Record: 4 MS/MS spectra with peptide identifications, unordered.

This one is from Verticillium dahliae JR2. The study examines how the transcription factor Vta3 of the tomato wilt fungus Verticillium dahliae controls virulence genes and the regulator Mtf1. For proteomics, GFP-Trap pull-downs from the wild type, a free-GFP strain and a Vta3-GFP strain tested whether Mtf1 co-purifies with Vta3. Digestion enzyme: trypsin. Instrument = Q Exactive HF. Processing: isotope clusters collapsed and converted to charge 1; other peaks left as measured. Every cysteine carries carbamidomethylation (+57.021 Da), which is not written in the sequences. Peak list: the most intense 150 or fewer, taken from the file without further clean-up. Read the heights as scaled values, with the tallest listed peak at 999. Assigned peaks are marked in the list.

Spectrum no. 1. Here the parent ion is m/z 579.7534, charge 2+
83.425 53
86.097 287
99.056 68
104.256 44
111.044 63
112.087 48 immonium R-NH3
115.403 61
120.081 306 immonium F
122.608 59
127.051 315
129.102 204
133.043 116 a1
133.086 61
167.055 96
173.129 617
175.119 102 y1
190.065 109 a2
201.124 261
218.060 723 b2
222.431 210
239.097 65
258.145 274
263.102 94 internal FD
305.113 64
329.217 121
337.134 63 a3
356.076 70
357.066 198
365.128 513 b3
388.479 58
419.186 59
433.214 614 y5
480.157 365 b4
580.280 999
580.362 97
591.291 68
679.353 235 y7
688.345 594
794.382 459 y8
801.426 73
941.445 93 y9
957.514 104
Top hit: CGFDVFGGSGR
Confidence: 99%
Theoretical neutral mass: 1157.4924 Da

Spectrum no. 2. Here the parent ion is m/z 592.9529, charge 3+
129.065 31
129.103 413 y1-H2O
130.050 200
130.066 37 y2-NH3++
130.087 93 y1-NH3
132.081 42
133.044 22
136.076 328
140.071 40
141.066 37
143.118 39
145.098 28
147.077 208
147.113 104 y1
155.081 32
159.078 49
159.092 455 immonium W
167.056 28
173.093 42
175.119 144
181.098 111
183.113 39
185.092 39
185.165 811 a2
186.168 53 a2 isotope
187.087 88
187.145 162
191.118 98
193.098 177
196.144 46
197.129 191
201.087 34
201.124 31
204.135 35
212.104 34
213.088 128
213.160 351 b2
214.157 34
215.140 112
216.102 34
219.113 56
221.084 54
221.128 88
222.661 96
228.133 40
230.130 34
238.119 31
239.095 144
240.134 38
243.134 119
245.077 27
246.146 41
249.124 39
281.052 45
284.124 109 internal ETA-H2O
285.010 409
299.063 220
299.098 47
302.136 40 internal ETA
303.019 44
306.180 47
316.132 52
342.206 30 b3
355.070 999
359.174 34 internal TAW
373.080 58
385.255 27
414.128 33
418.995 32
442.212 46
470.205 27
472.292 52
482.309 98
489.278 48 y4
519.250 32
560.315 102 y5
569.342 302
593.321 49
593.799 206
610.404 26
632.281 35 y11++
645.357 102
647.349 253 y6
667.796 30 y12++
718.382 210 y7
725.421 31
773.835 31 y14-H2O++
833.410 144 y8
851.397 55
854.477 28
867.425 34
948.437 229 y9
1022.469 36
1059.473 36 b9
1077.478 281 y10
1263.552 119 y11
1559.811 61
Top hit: VLETAWEDDASAGREK
Confidence: 99%
Theoretical neutral mass: 1775.8326 Da

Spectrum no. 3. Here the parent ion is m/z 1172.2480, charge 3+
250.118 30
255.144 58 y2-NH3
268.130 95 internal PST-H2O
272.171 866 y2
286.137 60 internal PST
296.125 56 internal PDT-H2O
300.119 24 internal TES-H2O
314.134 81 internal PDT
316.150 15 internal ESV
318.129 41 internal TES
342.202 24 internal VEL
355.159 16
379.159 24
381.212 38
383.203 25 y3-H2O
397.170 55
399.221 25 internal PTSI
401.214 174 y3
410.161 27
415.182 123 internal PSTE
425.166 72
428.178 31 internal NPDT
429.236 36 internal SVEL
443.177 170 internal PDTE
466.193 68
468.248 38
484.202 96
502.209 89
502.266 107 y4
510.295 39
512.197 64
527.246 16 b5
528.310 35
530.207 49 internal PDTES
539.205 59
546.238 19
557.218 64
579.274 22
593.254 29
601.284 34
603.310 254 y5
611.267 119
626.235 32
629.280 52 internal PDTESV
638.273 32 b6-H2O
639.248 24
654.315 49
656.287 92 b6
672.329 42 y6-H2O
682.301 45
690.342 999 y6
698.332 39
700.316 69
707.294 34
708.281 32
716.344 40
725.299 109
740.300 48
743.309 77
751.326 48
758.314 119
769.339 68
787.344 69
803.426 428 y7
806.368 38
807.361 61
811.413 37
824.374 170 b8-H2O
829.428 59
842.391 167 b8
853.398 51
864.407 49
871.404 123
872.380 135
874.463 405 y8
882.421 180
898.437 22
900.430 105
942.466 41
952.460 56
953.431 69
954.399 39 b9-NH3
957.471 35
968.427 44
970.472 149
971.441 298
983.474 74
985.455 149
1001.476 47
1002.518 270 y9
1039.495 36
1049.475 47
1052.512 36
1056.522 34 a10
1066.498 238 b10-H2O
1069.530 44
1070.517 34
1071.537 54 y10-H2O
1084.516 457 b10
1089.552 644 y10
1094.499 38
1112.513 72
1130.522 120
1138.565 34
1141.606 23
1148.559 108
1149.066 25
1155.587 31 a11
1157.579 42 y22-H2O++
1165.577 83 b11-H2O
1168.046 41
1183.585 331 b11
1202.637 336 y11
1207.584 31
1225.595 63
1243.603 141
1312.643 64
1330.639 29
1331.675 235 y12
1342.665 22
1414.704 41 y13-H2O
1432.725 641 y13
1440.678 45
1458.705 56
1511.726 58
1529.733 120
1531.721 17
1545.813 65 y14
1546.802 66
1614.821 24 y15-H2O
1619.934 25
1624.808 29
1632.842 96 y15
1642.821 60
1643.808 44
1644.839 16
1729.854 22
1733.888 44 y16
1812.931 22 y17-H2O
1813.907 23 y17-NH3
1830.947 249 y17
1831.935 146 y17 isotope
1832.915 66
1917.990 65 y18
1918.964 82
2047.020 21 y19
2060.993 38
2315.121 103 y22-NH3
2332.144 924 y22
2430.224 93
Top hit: VNPDTESVELVPSTESPTSITELSQAISTTEPR
Confidence: 99%
Theoretical neutral mass: 3513.7210 Da

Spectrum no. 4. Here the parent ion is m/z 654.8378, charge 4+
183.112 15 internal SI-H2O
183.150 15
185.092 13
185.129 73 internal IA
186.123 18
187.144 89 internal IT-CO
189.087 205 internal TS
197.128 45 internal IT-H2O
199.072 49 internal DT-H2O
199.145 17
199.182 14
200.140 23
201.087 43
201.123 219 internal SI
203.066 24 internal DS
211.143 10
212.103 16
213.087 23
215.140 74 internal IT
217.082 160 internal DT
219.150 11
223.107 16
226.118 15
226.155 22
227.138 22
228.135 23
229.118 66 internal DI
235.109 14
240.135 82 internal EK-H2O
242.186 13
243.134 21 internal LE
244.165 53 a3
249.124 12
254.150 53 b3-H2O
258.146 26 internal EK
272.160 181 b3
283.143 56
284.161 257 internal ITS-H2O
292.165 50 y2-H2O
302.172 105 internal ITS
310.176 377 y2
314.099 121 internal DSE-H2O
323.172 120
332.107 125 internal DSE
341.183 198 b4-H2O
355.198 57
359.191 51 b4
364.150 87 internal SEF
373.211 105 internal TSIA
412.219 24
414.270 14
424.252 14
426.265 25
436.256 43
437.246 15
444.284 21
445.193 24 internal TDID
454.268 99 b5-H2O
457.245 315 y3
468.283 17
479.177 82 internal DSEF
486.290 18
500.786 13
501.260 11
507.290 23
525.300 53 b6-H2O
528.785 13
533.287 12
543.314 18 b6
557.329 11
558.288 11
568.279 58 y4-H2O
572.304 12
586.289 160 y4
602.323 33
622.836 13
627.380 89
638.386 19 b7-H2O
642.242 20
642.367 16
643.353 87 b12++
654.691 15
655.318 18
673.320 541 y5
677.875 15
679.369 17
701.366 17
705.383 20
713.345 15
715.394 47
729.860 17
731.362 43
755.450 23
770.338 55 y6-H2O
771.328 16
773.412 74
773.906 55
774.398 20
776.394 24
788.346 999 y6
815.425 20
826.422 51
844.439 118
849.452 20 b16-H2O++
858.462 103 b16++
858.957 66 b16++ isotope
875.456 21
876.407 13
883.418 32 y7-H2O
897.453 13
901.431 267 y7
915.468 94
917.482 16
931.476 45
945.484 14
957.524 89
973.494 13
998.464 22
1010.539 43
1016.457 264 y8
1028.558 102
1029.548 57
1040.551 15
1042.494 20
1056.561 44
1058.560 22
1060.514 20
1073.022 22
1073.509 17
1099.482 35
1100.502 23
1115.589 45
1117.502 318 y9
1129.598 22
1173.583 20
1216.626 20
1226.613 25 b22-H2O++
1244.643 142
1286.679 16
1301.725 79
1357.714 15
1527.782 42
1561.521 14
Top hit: GITSIALEKKEDTITDIDSEFYK
Confidence: 99%
Theoretical neutral mass: 2615.3218 Da